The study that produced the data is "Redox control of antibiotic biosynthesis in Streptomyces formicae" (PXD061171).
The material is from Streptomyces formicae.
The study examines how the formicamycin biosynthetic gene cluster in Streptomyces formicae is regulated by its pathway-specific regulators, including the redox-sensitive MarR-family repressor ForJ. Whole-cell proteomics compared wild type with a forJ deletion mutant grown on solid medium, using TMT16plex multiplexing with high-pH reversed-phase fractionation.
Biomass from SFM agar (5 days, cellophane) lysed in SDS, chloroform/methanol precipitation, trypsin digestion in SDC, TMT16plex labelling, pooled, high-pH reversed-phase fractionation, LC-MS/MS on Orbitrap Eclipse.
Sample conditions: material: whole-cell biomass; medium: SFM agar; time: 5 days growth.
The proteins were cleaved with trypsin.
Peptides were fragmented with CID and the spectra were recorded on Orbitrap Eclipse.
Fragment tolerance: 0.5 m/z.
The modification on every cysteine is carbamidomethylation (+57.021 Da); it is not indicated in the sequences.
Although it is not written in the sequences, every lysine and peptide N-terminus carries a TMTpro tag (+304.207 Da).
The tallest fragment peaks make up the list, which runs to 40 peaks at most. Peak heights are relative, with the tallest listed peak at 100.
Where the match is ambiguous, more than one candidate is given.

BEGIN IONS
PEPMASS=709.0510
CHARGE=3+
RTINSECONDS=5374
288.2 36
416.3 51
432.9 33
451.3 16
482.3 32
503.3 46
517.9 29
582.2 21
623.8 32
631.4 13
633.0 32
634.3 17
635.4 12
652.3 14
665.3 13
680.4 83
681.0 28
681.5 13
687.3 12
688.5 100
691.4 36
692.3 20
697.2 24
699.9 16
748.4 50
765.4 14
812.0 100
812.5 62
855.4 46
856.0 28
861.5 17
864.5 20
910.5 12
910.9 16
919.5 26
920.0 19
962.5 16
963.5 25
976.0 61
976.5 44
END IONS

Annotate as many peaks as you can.
y2 288.2
y3 416.3
y4 503.3
y5 634.3
y6 748.4
y7 861.5
y8 962.5
y11^2 631.4
y12^2 681.0
b5 765.4
b6 864.5
b7 963.5
b8^2 517.9
b10^2 633.0
b13^2 812.0
b14^2 855.4
b15^2 919.5
b16^2 976.0
b4-NH3 691.4
b10-H2O^2 623.8
b15-H2O^2 910.5
b9^2 or y10^2 582.2
b4-NH3 isotope 692.3

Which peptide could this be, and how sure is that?
FAGQGVVAETLNMSQLR (99%)

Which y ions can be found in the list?
y2, y3, y4, y5, y6, y7, y8, y11 and y12.